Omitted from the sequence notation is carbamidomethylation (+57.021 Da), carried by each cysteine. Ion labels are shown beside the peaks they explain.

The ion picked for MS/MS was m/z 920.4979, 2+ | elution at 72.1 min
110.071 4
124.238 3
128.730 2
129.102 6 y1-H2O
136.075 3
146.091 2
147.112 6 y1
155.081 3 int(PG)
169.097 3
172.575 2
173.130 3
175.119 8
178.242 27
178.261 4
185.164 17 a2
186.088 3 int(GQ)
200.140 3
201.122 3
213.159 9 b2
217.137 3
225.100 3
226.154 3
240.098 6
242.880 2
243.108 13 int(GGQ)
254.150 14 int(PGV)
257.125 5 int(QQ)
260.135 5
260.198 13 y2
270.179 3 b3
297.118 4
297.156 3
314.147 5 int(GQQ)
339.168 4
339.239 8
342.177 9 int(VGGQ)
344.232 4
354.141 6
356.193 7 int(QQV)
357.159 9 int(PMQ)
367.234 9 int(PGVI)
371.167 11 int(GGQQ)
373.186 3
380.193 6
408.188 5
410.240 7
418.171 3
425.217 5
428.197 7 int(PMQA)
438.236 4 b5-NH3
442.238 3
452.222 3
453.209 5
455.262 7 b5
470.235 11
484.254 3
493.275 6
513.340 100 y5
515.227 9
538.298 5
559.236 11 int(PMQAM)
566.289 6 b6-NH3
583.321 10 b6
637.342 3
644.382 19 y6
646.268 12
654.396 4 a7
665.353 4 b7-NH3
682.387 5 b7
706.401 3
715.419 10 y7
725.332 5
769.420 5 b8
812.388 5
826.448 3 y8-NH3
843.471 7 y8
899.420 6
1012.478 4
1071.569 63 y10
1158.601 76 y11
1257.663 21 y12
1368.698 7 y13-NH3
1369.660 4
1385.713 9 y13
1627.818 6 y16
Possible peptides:
#1 LVGGQQVSPMQAMPGVIK: 99%
Modifications: none
Share of listed intensity explained: 69%
Bond coverage: 12 of 17
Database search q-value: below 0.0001
Measured neutral mass: 1838.981 Da

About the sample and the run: Sample species: Moorella thermoacetica ATCC 39073. Experimental condition: strain: ATCC 39073. The proteins had been digested by trypsin. Recorded with HCD fragmentation (instrument: Orbitrap Fusion Lumos).